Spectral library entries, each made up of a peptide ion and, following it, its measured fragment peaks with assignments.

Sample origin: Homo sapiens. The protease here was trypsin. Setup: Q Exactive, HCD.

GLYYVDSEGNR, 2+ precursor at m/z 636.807
88.041;4 imm. D
101.072;11
102.056;8 imm. E
104.054;11
110.073;13
120.082;17
129.071;6
129.104;42
130.088;9
133.045;4
136.077;100 imm. Y
141.068;3
143.120;18 a2
147.115;22
157.135;3
158.096;3 y1-NH3
169.064;4
169.136;3
171.083;3
171.116;9 b2
173.130;13
175.121;17 y1
183.117;3
185.095;4
186.091;10
187.147;5
189.090;4
197.130;3
201.087;3
201.126;25
204.138;4
212.106;3
213.092;3
216.102;4
217.089;4
219.155;3
226.124;3
229.123;8
233.099;3
235.150;3
240.097;3
244.170;4
261.161;3
272.175;4
286.147;4
289.160;6
294.188;5
299.143;18
310.172;3
327.134;9
334.182;17 b3
341.182;3
346.190;7 y3
469.256;3 a4
475.236;3 y4
497.254;3 b4
513.260;3
522.273;3
523.253;3
533.776;4
544.315;6
562.262;20 y5
580.820;5
588.300;3
618.313;5
619.325;7
620.296;3
627.328;5
628.306;8
628.818;3
677.293;32 y6
696.347;4
713.389;3
714.402;5
740.860;3
751.401;5
776.366;40 y7
805.421;4
806.357;4
809.424;3
812.356;4
833.402;3
843.431;4
844.420;4
845.459;3
872.476;4
873.464;4
914.495;3
915.474;3
921.437;3
922.462;4
923.480;5
939.431;29 y8
940.415;13
1002.465;4
1043.528;4
1060.544;3
1066.541;3
1074.588;4
1102.498;9 y9
Match confidence: 99%

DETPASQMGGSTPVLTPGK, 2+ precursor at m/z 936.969
129.104;10 y1-H2O
136.079;4
141.105;5 internal-PA-CO
147.115;11 y1
169.099;10 internal-PA
186.128;6 y2-H2O
204.136;9 y2
217.085;6 a2
238.122;4 internal-PAS-H2O
245.079;19 b2
256.132;9 internal-PAS
270.150;3 internal-TPA
283.183;5 y3-H2O
301.113;5
301.191;100 y3
315.208;4
316.165;3
346.131;9 b3
366.185;4
371.208;3
372.198;3
373.178;6
384.189;13
389.226;5
399.158;5
402.240;40 y4
426.200;4
439.240;6
514.226;4 b5
515.358;4
552.287;7
572.267;4
583.252;4 b6-H2O
587.296;3
601.265;4 b6
619.304;4
627.390;4
628.336;4 y13-NH3^2+
630.288;4
659.331;3
677.340;5
680.348;10 y14^2+
711.481;18
712.443;8
713.393;4
727.381;4
729.335;5
755.396;7 y16-H2O^2+
764.410;38 y16^2+
779.405;6
791.367;3
799.357;3
806.424;4 y17-NH3^2+
812.501;6 y8
814.936;6 y17^2+
817.381;4
826.391;4
827.406;4
828.351;4
835.400;4
842.351;4 b8-H2O
860.375;6
873.457;5
899.521;5 y9
906.433;9
907.458;4
916.004;3
919.456;8
920.441;11
922.507;4
928.462;5 precursor-NH3^2+
956.556;9 y10
957.544;5
993.520;4
1005.512;3
1013.570;43 y11
1014.560;19
1126.550;5
1144.612;31 y12
1191.651;77
1209.609;5
1210.590;4
1227.610;8
1255.634;13 y13-NH3
1256.620;7
1272.674;8 y13
1319.721;12
1341.654;4
1355.704;10
1359.720;16 y14
1360.706;9
1390.742;11
1430.752;3 y15
1431.723;3
1454.688;3 b15-NH3
1461.789;6
1527.785;12 y16
1529.737;4
1555.761;5
1556.703;3
Match confidence: 99%

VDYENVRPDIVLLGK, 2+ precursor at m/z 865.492
120.083;17
129.104;41 y1-H2O
130.068;6
130.087;18 y1-NH3
132.425;4
136.077;21 imm. Y
141.106;4
143.120;6
147.115;36 y1
159.093;11
169.101;6
169.134;5
175.123;10
183.152;9
185.092;6
186.127;17 y2-H2O
187.110;5 a2
200.142;5
201.127;9
204.137;100 y2
204.180;5
211.149;8
211.867;13
215.104;7 b2
234.145;4
247.130;6
317.223;53 y3
318.222;7
326.173;6 internal-PDI
344.185;15
378.170;5 b3
415.233;7
430.307;20 y4
529.379;6 y5
544.772;7
587.308;12
601.307;18 b10^2+
602.319;5
621.279;4
637.333;6
650.837;12 b11^2+
651.338;15 b11^2+ M+1
663.309;8
681.365;5
687.357;14
692.326;6
707.373;5 b12^2+
758.443;39 y13^2+
758.925;23
766.373;7
766.899;6
830.407;6
847.423;19
849.396;7
854.539;7 y8
856.458;11
856.971;11 precursor-NH3^2+
857.447;12
857.994;7
876.428;15 b7
1010.527;8
1047.487;9
1088.508;28 b9
1147.574;9
1201.615;37 b10
1202.603;26
1203.587;8
1272.719;14
1273.679;7
1300.673;52 b11
1302.646;12
1312.699;8
1315.676;9
1385.719;14
1386.707;16
1413.758;62 b12
1414.720;40
1498.805;17
1499.788;10
1526.805;39 b13
1528.766;12
1583.817;18
Match confidence: 99%

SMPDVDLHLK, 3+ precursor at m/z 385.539
84.045;6
84.082;17 imm. K-NH3
86.098;85 imm. L/I
86.108;2
87.057;10
88.041;2 imm. D
100.470;3
101.072;2
104.054;37 imm. M
110.072;24 imm. H
112.087;3
120.082;23
129.104;21 y1-H2O
130.068;3
130.088;9 y1-NH3
131.122;2
136.078;3
140.072;4
143.083;100
143.112;3
143.121;5
147.113;16 y1
157.135;3
158.094;4
169.097;2
175.121;47
175.153;3
183.116;7
183.151;4
185.094;16
185.168;4
187.110;8
191.087;54 a2
200.143;6
201.127;9
205.106;3
212.508;5
212.552;5
213.089;25
213.162;3
217.140;4
219.083;13 b2
221.140;3
225.045;4
229.123;3
233.171;2
235.110;3
244.171;3
245.136;3
251.153;8
253.095;3
255.676;4 y4^2+
257.166;3
260.201;10 y2
261.145;3
274.188;14
288.207;5
295.106;3
305.177;8
312.163;4
312.849;12 y8^3+
339.172;6
364.243;3
366.185;6
367.256;6
368.232;9
383.207;6
387.280;23
388.277;3
397.262;6 y3
427.186;7 internal-PDVD
453.222;8
465.247;5 internal-VDLH
468.765;19 y8^2+
486.303;7
510.346;8 y4
518.319;16
524.259;15
540.264;4
552.294;3
564.320;5
578.333;4
580.284;7
623.381;2
625.366;11 y5
626.385;3
637.339;7
649.369;3
677.341;5
679.362;4
693.364;3
706.454;3
713.456;3
724.439;13 y6
839.474;25 y7
Match confidence: 99%

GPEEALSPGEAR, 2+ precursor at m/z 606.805
84.045;25 imm. E-H2O
84.082;48
86.098;79 imm. L/I
101.073;18
102.056;36 imm. E
110.073;41
115.052;13
120.082;14
127.088;40 a2
129.069;7
129.104;100
130.088;13
133.045;8
136.078;38
147.115;26
155.083;50 b2
169.099;9
175.121;24 y1
183.116;9
186.091;6
187.075;8
195.085;6
199.111;7
201.125;18
202.088;6
204.136;6
213.090;14
217.085;11
223.158;8
227.106;19
229.123;10
240.098;6
241.086;6
244.095;9
246.159;19 y2
251.154;14
256.132;9 a3
259.096;8
260.094;10
266.119;7 b3-H2O
284.126;31 b3
332.214;8
341.196;7
350.136;7
350.225;7
355.165;6 internal-PGEA
356.153;15 internal-PEE
357.149;7
385.181;6
395.160;15 b4-H2O
413.173;13 b4
423.210;8
439.195;6
456.222;8
475.268;9
480.240;6
484.214;11 b5
494.254;8
507.283;16
508.243;10
512.253;8 y5-NH3
529.281;55 y5
553.240;7
569.291;10 y11-H2O^2+
571.272;6
578.290;7 y11^2+
579.304;8
583.232;7
586.312;8
589.278;7
597.291;15 b6
598.309;12 y6-H2O
616.312;82 y6
622.334;11
623.337;14
625.311;12
642.362;9
681.838;8
711.363;7
727.408;17
729.396;69 y7
730.389;20
751.357;11
752.376;13
800.438;64 y8
842.417;6
845.438;8
866.417;8
867.418;17
881.511;6
911.428;7
916.490;7
929.483;44 y9
930.475;13
967.476;6
968.449;14
1011.470;7
1013.512;10
1040.509;7 y10-H2O
1058.522;22 y10
Match confidence: 99%

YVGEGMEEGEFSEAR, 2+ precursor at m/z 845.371
120.082;3 imm. F
129.104;8 internal-VG-CO
130.088;2
136.077;58 imm. Y
138.056;3
147.116;5
157.101;2 internal-VG
158.727;2
159.097;10
161.077;3
175.121;14 y1
187.073;10 internal-GE
211.355;2
211.400;2
212.108;2
217.088;4
235.147;100 a2
240.140;2
244.095;13 internal-GEG
246.160;17 y2
258.152;2
259.099;3
261.100;2
261.163;3
263.142;34 b2
286.147;4
299.138;7
301.161;4
318.120;4
320.165;16 b3
347.157;2
358.177;2 y3-NH3
373.217;9
375.214;4
421.217;5 a4
428.191;2
429.180;3
431.199;2 b4-H2O
435.242;3
447.164;2 internal-EGME
449.214;5 b4
462.232;12 y4
514.320;2
518.202;3
558.216;2
561.277;5
592.261;2
609.305;20 y5
615.222;2
633.236;3
637.282;2
659.354;3
705.303;4 y13-H2O^2+
712.419;3
714.311;5
714.803;2
738.351;8 y6
762.352;3
763.848;3
764.327;3
768.839;2
769.335;5
777.371;3 y7-H2O
793.912;8
795.375;44 y7
797.388;3
802.439;3
819.407;6
827.494;8
828.438;6
829.420;3
836.406;5
836.877;7
869.474;14
875.392;3
906.421;3
907.406;2
924.418;40 y8
926.437;4
1035.443;6 y9-H2O
1036.460;4
1053.460;45 y9
1066.526;2
1073.515;2
1184.504;14 y10
1185.487;8
1186.512;2
1224.527;3
1236.587;2
1241.528;57 y11
1242.514;29
1243.502;9
1307.617;2
1370.584;9 y12
1371.542;6
1372.624;2
1409.605;4
1410.616;4
1427.602;67 y13
1526.711;2
Match confidence: 99%